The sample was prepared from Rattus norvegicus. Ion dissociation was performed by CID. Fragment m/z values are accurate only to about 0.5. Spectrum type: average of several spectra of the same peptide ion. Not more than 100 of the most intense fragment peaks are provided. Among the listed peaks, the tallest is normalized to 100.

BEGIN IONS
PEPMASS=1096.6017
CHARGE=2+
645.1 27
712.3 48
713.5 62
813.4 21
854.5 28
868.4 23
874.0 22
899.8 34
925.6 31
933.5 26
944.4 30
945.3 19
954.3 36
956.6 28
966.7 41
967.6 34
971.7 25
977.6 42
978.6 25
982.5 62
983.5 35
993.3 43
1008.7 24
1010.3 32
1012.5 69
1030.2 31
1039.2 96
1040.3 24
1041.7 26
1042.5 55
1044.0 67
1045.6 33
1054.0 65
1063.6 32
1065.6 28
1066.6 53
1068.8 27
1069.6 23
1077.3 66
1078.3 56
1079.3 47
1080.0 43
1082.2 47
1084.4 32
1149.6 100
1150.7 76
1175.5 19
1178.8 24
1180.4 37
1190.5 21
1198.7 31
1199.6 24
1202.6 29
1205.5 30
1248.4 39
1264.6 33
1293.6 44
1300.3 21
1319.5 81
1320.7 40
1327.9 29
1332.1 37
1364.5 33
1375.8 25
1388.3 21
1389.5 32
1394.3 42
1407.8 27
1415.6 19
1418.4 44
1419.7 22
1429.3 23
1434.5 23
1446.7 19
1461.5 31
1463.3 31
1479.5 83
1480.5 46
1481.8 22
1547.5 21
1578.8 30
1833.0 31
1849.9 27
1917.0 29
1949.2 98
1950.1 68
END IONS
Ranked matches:
1. DLGPVYEVAVHIADVASLVPK - near certain
Order not shown by the fragments: P4-Y6, E7-V8, A16-L18, V19-K21
Annotation:
y7: 713.5
y10: 1012.5
y11: 1149.6
y12: 1248.4
y13: 1319.5
y18++: 954.3
y19++: 982.5
y20++: 1039.2
b6: 645.1
b9: 944.4
b11: 1180.4
b12: 1293.6
b13: 1364.5
b14: 1479.5
b15: 1578.8
b18: 1849.9
b9 isotope: 945.3
y11 isotope: 1150.7
y13 isotope: 1320.7
b14 isotope: 1480.5